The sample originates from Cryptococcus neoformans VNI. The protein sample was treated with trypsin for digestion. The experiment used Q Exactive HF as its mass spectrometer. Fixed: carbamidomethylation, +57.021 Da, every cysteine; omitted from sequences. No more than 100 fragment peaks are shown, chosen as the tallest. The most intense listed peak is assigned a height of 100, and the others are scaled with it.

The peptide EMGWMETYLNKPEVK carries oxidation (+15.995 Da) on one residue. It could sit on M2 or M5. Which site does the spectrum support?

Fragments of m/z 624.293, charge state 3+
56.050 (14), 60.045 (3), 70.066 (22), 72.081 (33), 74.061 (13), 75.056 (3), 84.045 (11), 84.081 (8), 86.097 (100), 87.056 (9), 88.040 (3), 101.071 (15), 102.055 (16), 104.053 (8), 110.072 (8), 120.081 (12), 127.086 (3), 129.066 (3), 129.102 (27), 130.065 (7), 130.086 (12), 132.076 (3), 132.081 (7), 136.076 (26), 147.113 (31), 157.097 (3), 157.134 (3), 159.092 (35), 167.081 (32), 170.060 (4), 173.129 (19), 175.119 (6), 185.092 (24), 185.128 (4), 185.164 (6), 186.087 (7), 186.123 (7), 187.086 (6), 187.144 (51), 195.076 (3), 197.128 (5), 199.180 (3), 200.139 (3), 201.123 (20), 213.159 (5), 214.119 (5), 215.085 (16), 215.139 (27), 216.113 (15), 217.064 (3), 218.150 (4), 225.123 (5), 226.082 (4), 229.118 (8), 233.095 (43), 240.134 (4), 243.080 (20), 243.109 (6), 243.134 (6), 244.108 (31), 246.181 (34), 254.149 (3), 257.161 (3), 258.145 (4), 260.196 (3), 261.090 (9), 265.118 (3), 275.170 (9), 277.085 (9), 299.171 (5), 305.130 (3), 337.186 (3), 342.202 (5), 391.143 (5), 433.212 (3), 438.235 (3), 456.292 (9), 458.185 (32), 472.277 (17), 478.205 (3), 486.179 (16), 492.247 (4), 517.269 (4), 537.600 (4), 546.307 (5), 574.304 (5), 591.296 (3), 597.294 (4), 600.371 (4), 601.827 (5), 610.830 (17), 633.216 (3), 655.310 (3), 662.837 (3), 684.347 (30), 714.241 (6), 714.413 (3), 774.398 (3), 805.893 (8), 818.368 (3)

M5, not M2, is consistent with b2+ at 261.090, y11++ at 684.347 and y13++ at 805.893. EMGWM(+15.99)ETYLNKPEVK, with M5 as the site.

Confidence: very high, 99%
Identified fragments:
mz,ion
70.066,Imm-P
72.081,Imm-V
74.061,y1++
84.045,Imm-E-H2O
84.081,Imm-K-NH3
86.097,Imm-L/I
87.056,Imm-N
102.055,a1+
104.053,Imm-M
129.102,y1-H2O+
130.086,y1-NH3+
136.076,Imm-Y
147.113,y1+
159.092,Imm-W
201.123,int. EV-CO
216.113,int. GW-CO
229.118,int. EV
233.095,a2+
243.080,b2-H2O+
244.108,int. GW
246.181,y2+
261.090,b2+
265.118,int. TY
277.085,int. M(+15.99)E
391.143,int. GWM(+15.99)
472.277,y4+
486.179,b4-H2O+
492.247,int. TYLN
537.600,y13+++
546.307,y9++
600.371,y5+
601.827,y10-H2O++
610.830,y10++
633.216,b5-H2O+
684.347,y11++
714.413,y6+
805.893,y13++